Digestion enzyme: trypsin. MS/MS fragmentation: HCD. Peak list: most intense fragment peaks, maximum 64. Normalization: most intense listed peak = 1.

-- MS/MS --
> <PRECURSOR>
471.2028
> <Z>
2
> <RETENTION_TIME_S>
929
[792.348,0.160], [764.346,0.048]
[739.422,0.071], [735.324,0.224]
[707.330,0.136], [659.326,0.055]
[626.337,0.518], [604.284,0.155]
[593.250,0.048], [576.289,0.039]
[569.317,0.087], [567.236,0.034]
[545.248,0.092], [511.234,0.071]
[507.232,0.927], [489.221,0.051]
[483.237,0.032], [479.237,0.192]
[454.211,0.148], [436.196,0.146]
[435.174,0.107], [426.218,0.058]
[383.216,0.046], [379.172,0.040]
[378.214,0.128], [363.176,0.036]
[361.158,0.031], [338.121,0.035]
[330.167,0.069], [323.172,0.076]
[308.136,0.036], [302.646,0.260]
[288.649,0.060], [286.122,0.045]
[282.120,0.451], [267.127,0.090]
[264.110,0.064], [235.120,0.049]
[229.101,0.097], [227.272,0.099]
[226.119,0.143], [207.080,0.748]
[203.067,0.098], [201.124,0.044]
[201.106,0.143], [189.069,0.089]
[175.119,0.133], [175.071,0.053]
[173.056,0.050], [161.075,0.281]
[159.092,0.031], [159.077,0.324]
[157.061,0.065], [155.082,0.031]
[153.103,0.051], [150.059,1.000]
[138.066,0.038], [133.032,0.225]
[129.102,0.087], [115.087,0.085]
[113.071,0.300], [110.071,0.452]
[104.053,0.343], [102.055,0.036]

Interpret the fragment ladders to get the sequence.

Precursor m/z = 471.2028, charge = 2+, neutral mass = 940.391 Da.

y ladder, starting at 19.018 for water plus a proton, read from the C-terminus:
y1 150.059: +131.041 = M
y2 207.080: +57.021 = G
y3 338.121: +131.041 = M
y4 435.174: +97.053 = P
Last y ion to MH+: 506.22 = a stretch of undetermined residues

b fragments, read from the N-terminus, starting with one proton (1.007):
b? 282.120: +281.113 = a stretch of undetermined residues
b? 379.172: +97.052 = P
b? 436.196: +57.024 = G
b? 507.232: +71.036 = A
b? 604.284: +97.052 = P
b? 735.324: +131.040 = M
b? 792.348: +57.024 = G
Difference between MH+ less water and the last b ion: 131.04 = M

That gives {281.113}PGAPMGM; these steps do not settle the rest.

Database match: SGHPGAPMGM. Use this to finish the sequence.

281.113 = SGH (calculated 281.112)
The whole peptide comes to 940.390 Da, against 940.391 measured.

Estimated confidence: high, 99%
Matched peaks: 150.059 y1; 207.080 y2; 338.121 y3; 435.174 y4; 282.120 b3; 379.172 b4; 436.196 b5; 507.232 b6; 604.284 b7; 302.646 b7^2; 735.324 b8; 792.348 b9; 189.069 y2-H2O; 264.110 b3-H2O; 489.221 b6-H2O; 479.237 a6; 576.289 a7; 707.330 a8; 764.346 a9; 155.082 int(PG); 201.106 int(PM-CO); 226.119 int(PGA); 229.101 int(PM); 235.120 int(HP); 286.122 int(PMG); 323.172 int(PGAP); 363.176 int(HPGA); 454.211 int(PGAPM); 511.234 int(PGAPMG); 104.053 imm M; 110.071 imm H